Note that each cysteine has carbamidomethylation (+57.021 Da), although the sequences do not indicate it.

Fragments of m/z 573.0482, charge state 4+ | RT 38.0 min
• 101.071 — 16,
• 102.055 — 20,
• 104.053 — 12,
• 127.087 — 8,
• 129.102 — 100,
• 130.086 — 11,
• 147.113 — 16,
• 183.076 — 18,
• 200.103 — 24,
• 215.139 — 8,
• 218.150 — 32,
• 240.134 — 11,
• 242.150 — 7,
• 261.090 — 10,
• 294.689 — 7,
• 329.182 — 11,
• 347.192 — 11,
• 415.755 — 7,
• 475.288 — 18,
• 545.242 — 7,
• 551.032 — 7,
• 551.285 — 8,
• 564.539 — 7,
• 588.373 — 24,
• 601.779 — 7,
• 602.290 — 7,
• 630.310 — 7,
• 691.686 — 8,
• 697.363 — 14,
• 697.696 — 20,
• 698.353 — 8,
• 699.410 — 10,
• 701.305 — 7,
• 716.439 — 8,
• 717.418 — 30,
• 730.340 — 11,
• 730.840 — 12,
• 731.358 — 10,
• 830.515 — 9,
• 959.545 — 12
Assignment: AQKDEEKMEIQEIQ(+0.98)LKEAK
Match probability: 98%
Formula: C97H165N25O36S | Calculated monoisotopic mass: 2288.1570 Da | Intensity explained: 80% | Bonds covered: 11 of 18 | Protein match: Tropomyosin alpha-1 chain (TPM1, P09493) | Residues: 134-152 | Stretches of unproven order: A1-Q2, K3-E6, K7-E9, I10-Q11
Assignments: [(129.102, "y1-H2O"), (218.150, "y2"), (717.418, "y6"), (588.373, "y5"), (200.103, "b2"), (697.696, "y17+++ iso1"), (102.055, "Imm-E"), (475.288, "y4"), (183.076, "b2-NH3"), (147.113, "y1"), (101.071, "Imm-Q"), (697.363, "y17+++"), (104.053, "Imm-M"), (730.840, "b12++ iso1"), (959.545, "y8"), (347.192, "y3"), (329.182, "y3-H2O"), (730.340, "b12++"), (130.086, "y1-NH3"), (699.410, "y6-H2O"), (261.090, "internal ME"), (242.150, "internal IQ"), (415.755, "y7++"), (294.689, "y5++"), (701.305, "b6"), (545.242, "b9++")]

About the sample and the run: Sampled organism(s): Homo sapiens. Sample conditions: run type: fraction series; material: ureter tissue; clinical group: healthy; extract: whole tissue protein extract, OFFGel isoelectric focusing prefractionation, tryptic digest; method: Q Exactive, 120 min reversed-phase gradient, DDA; fraction: OFFGel fraction 2. Protease: trypsin. Fragmentation technique: HCD.